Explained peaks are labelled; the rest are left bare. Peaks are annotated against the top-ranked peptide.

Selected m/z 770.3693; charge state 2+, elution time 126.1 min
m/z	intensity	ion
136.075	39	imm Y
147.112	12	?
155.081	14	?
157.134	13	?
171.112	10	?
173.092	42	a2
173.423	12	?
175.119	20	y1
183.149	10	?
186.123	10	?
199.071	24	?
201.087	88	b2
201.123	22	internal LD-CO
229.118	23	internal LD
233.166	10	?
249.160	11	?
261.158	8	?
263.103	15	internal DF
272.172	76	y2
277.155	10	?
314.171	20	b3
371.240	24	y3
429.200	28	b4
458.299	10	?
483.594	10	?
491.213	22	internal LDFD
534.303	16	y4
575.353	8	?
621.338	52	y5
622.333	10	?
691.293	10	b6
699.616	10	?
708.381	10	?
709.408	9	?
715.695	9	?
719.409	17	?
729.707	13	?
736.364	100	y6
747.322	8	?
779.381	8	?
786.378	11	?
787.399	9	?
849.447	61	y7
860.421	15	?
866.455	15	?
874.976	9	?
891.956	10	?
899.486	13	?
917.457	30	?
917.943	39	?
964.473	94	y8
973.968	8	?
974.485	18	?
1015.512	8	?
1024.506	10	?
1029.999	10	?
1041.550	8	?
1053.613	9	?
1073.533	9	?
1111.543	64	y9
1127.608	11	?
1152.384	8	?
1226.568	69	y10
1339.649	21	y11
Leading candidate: AELDFDIDSYVPR
Reliability: 99%
Modified residues: none
Theoretical neutral mass: 1538.7253 Da
Precursor mass error: -0.8 ppm
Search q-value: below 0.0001
Protein match: Thiamine pyrophosphate-binding protein (WMQ36_17180, A0ABV1DAC0)
Protein positions: 166-178
Organism: Enterocloster hominis
Order taken from the database: A1-E2

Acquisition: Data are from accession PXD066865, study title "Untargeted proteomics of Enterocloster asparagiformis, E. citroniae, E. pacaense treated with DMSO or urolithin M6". The digestion used trypsin. Instrument | Orbitrap Fusion.